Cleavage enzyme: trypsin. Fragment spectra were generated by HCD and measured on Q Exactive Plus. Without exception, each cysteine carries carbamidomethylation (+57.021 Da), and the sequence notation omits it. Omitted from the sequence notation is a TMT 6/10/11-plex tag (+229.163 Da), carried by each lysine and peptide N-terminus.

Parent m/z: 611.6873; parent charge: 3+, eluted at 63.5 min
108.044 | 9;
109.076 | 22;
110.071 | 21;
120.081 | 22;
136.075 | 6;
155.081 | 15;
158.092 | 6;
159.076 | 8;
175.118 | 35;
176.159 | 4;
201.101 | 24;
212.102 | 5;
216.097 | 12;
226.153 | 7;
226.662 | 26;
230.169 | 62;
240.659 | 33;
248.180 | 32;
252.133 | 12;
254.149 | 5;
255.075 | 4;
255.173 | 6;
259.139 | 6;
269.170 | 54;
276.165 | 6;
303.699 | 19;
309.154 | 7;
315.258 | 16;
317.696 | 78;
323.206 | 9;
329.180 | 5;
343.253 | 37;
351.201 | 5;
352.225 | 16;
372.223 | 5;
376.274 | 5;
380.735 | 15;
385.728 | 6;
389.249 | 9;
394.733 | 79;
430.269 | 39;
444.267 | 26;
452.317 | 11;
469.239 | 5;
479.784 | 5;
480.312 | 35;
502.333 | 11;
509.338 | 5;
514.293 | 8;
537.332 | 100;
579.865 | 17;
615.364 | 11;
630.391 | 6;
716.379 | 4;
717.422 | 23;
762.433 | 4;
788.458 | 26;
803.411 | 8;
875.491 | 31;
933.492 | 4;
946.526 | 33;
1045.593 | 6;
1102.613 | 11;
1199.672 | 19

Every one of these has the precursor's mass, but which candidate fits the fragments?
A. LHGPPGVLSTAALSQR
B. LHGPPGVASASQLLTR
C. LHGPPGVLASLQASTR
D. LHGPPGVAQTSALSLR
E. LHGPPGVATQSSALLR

Candidate B: LHGPPGVASASQLLTR.

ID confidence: 99%
Ion assignments: immonium H (110.071), GP internal (155.081), y1-17 (158.092), AS internal (159.076), y1 (175.118), SQ internal (216.097), whole tag (230.169), b2^2+ (240.659), GPP internal (252.133), PGV internal (254.149), y2-17 (259.139), b3^2+ (269.170), y2 (276.165), GPPG internal (309.154), a1 (315.258), b4^2+ (317.696), SQL internal (329.180), b1 (343.253), PPGV internal (351.201), y3-17 (372.223), b6-18^2+ (385.728), y3 (389.249), b6^2+ (394.733), b7^2+ (444.267), a2 (452.317), b8^2+ (479.784), b2 (480.312), y4 (502.333), a3 (509.338), b9-18^2+ (514.293), b3 (537.332), y5 (630.391), y6 (717.422), b6 (788.458), y8 (875.491), y9 (946.526), b9 (1045.593), y11 (1102.613), y12 (1199.672)